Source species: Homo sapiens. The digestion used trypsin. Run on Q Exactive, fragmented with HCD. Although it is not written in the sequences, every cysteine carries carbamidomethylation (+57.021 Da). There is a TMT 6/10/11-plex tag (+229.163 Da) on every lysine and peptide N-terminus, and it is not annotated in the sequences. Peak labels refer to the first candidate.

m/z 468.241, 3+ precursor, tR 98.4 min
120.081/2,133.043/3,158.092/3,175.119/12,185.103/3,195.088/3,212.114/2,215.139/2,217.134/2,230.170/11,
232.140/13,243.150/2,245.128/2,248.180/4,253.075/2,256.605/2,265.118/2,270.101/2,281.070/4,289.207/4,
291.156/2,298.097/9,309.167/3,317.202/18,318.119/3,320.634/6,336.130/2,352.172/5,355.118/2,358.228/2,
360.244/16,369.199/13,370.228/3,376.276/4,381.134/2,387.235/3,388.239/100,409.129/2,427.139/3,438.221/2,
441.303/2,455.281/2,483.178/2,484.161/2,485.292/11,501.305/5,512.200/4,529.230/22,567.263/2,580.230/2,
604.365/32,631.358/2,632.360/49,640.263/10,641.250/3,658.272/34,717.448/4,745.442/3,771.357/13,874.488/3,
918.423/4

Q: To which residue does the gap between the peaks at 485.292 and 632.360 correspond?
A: A residue mass of 147.068, that of phenylalanine (F), matches the observed gap of 147.068.

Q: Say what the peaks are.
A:
* 175.119 = y1
* 232.140 = y2
* 369.199 = y3
* 185.103 = y3++
* 529.230 = y4
* 265.118 = y4++
* 658.272 = y5
* 771.357 = y6
* 918.423 = y7
* 317.202 = b1
* 388.239 = b2
* 485.292 = b3
* 632.360 = b4
* 745.442 = b5
* 874.488 = b6
* 158.092 = y1-NH3
* 352.172 = y3-NH3
* 512.200 = y4-NH3
* 256.605 = y4-NH3++
* 640.263 = y5-H2O
* 641.250 = y5-NH3
* 320.634 = y5-H2O++
* 370.228 = b2-H2O
* 289.207 = a1
* 360.244 = a2
* 604.365 = a4
* 717.448 = a5
* 195.088 = HG internal
* 217.134 = PF-CO internal
* 245.128 = PF internal
* 270.101 = CH-CO internal
* 298.097 = CH internal
* 355.118 = CHG internal
* 409.129 = ECH-H2O internal
* 427.139 = ECH internal
* 484.161 = ECHG internal
* 120.081 = imm F
* 133.043 = imm C(cam)
* 230.170 = whole tag

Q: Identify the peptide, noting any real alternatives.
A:
- SAPFIECHGR (0.99)

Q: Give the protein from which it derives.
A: Collagen alpha-1(IV) chain (COL4A1, P02462), residues 1610 to 1619 (not unique: other genes encoding it, 1).

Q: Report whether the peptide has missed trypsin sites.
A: The peptide contains none.

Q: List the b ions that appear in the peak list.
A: b1, b2, b3, b4, b5 and b6.

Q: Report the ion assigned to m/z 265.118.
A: For m/z 265.118, the assignment is y4++: the last 4 residues (CHGR), charge 2+.